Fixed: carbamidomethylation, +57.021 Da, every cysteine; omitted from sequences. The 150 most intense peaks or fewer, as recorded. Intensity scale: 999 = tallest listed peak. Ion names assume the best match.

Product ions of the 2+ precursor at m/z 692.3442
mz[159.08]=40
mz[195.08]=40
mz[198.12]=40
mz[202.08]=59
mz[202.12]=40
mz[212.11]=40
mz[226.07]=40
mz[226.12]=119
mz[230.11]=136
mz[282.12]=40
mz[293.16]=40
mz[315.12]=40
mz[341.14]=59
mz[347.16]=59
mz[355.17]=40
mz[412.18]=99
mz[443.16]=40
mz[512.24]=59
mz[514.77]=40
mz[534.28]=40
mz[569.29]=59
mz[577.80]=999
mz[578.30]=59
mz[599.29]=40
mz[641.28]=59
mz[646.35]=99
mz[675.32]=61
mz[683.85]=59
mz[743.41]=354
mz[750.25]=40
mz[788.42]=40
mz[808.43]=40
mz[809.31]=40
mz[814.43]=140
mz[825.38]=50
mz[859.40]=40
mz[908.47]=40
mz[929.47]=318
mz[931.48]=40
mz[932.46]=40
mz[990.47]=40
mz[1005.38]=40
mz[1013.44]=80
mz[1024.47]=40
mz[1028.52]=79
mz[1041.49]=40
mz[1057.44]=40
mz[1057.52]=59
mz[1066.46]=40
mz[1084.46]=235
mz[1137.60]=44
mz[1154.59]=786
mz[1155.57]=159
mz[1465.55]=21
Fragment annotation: {"347.16": "y3 +GDR", "646.35": "y6 +SLV", "743.41": "y7 +P", "814.43": "y8 +A", "929.47": "y9 +D", "1057.52": "y10 +Q", "1154.59": "y11 +P", "577.80": "y11 2+", "230.11": "b2 +TQ", "641.28": "b6", "825.38": "b8 +PS", "569.29": "y11-NH3 2+", "212.11": "b2-H2O", "198.12": "internal QP-CO", "226.12": "internal QP", "412.18": "internal PQDA", "578.30": "y11 2+ iso1"}
Possible sequences:
- TQPQDAPSLVGDR | 99%
Mods: none
Formula: C57H94N18O22
Monoisotopic mass: 1382.6790 Da
Precursor error: -3.7 ppm
Explained intensity: 64%
Taxon: Sus scrofa
Order not fixed by the main ion series: T1-Q2, L9-V10, G11-R13

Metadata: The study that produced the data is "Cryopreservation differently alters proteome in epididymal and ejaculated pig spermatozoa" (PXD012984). Sample origin: Sus scrofa domesticus. The sample: material: spermatozoa. Digestion protease: trypsin. The peptides were measured on TripleTOF 5600.